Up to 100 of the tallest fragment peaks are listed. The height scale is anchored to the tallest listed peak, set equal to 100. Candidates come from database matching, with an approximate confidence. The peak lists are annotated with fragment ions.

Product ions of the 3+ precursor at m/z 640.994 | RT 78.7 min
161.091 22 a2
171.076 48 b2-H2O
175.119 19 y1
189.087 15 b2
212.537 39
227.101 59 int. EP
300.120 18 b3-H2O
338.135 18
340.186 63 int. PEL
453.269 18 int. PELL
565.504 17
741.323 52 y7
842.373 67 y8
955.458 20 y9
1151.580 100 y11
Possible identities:
* TSEPELLPVLTGGGEEHR, probability 0.90
PTMs: none | Molecular formula: C82H133N23O30 | Calculated monoisotopic mass: 1919.9589 Da | Matched intensity: 87% | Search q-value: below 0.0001 | Neutral mass: 1919.960 Da

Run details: The biological source of the sample is Microbacterium sp. Sample details: strain: Viu2A. Proteins were proteolysed with trypsin. Measurements were performed with Q Exactive HF as the instrument.